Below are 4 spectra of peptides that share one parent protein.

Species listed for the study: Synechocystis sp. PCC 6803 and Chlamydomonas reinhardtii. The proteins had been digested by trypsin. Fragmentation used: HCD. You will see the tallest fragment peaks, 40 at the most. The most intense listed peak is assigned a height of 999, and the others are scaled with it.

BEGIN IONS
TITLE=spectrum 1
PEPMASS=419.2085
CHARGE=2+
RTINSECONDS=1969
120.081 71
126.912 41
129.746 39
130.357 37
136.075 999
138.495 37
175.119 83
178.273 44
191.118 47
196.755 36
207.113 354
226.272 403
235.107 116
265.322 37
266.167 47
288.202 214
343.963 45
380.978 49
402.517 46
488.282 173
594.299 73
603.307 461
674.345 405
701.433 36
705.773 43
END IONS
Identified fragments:
* 175.119 = y_1 +R
* 288.202 = y_2 +L
* 488.282 = y_4 +AE
* 603.307 = y_5 +D
* 674.345 = y_6 +A
* 235.107 = b_2 +YA
* 207.113 = a_2
* 136.075 = imm(Y)
Peptide call: YADAELR (prob. 99%)

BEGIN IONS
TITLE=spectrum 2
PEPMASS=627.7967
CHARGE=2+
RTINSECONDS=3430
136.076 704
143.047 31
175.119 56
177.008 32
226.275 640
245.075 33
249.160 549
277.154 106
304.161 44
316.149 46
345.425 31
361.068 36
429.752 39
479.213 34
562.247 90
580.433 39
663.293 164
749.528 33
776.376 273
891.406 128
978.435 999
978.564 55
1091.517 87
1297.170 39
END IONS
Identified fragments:
* 175.119 = y_1 +R
* 304.161 = y_2 +E
* 562.247 = y_4 +EE
* 663.293 = y_5 +T
* 776.376 = y_6 +L
* 891.406 = y_7 +D
* 978.435 = y_8 +S
* 1091.517 = y_9 +L
* 277.154 = b_2 +YL
* 479.213 = b_4 +SD
* 249.160 = a_2
* 316.149 = LSD internal
* 136.076 = imm(Y)
Peptide call: YLSDLTEEER (prob. 99%)

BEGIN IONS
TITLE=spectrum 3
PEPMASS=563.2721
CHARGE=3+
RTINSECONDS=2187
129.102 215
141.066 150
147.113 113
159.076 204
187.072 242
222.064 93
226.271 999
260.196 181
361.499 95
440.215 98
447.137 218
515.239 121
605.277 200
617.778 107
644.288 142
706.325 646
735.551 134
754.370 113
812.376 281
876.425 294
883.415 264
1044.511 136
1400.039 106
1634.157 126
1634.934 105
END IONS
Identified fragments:
* 147.113 = y_1 +K
* 260.196 = y_2 +I
* 605.277 = y_5 +DDD
* 706.325 = y_6 +T
* 876.425 = y_8 +AV
* 1044.511 = y_10 +PA
* 187.072 = b_2 +GE
* 515.239 = b_5 +EAK
* 644.288 = b_6 +E
* 812.376 = b_8 +PA
* 883.415 = b_9 +A
* 129.102 = y_1-H2O
* 159.076 = a_2
* 447.137 = TDDD internal
Peptide call: GEEAKEPAAVTDDDIK (prob. 99%)

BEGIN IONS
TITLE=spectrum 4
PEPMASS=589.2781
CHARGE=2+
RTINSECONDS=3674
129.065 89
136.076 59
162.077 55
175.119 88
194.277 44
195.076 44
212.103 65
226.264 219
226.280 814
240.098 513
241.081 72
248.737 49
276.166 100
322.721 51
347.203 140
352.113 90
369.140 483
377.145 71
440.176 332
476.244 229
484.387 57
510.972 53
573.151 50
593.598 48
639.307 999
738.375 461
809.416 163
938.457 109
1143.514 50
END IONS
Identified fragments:
* 175.119 = y_1 +R
* 276.166 = y_2 +T
* 347.203 = y_3 +A
* 476.244 = y_4 +E
* 639.307 = y_5 +Y
* 738.375 = y_6 +V
* 809.416 = y_7 +A
* 938.457 = y_8 +E
* 240.098 = b_2 +(-17.03)-QQ
* 369.140 = b_3 +E
* 440.176 = b_4 +A
* 352.113 = b_3-NH3
* 212.103 = a_2
* 136.076 = imm(Y)
Peptide call: (-17.03)-QQEAVYEATR (prob. 99%)

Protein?
Suppressor of forked domain-containing protein (CHLRE_16g670300v5, A0A2K3CUA0, Chlamydomonas reinhardtii).

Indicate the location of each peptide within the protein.
YADAELR (93-99), GEEAKEPAAVTDDDIK (313-328), QQEAVYEATR (334-343), YLSDLTEEER (554-563).

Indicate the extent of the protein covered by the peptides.
5% (43 of 801 residues).